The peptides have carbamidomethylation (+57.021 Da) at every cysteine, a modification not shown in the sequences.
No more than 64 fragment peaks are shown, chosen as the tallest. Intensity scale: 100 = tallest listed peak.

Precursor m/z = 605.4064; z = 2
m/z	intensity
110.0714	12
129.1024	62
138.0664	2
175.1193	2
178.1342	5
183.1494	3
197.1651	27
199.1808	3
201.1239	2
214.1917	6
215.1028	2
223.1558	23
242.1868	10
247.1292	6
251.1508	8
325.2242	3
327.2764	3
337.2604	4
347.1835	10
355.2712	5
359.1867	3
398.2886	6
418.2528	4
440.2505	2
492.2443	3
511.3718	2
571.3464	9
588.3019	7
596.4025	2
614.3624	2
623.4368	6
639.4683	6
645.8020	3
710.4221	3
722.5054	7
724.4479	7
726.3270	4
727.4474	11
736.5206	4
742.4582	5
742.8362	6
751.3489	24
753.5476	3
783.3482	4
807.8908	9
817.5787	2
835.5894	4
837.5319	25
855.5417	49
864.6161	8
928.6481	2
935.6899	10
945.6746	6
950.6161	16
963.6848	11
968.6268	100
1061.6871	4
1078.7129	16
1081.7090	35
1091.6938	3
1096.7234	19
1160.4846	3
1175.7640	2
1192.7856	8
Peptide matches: {"KIIKRPKVDL": "99%"}
Modifications: none
Chemical formula: C56H104N16O13
Precursor error: +1.1 ppm
Share of listed intensity explained: 55%
Cleavages seen: 9 of 9
From protein: Small ribosomal subunit protein eS1 (rps-3A, P48154)
Neutral mass: 1208.798 Da
Residues whose order the peaks leave open: none
Peak identities: 214.1917 [a2] | 215.1028 [internal VD] | 242.1868 [b2] | 247.1292 [y2] | 325.2242 [internal PKV] | 327.2764 [a3] | 337.2604 [b3-H2O] | 355.2712 [b3] | 398.2886 [internal IKR] | 440.2505 [internal PKVD] | 511.3718 [internal IIKR] | 571.3464 [y5] | 596.4025 [precursor-H2O++] | 639.4683 [b5] | 710.4221 [y6-NH3] | 727.4474 [y6] | 736.5206 [b6] | 837.5319 [y7-H2O] | 855.5417 [y7] | 864.6161 [b7] | 935.6899 [a8] | 945.6746 [b8-H2O] | 950.6161 [y8-H2O] | 963.6848 [b8] | 968.6268 [y8] | 1061.6871 [b9-NH3] | 1078.7129 [b9] | 1081.7090 [y9]

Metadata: Origin (species): Caenorhabditis elegans. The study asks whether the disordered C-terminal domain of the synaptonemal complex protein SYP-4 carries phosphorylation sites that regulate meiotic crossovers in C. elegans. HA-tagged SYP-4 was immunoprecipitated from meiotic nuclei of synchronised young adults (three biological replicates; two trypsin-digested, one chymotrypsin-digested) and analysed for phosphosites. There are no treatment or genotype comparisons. Experimental condition: strain: syp-4::ha(ie29); gfp::cosa-1(meIs8); genotype: HA-tagged SYP-4, GFP-tagged COSA-1; material: meiotic nuclei from germline; time: young adult (48 hours after L1); medium: peptone-enriched nematode growth medium with E. coli OP50; treatment: bait: anti-HA antibody (SYP-4::HA); extract: anti-HA immunoprecipitation, in-gel digestion. Digestion of the proteins employed chymotrypsin.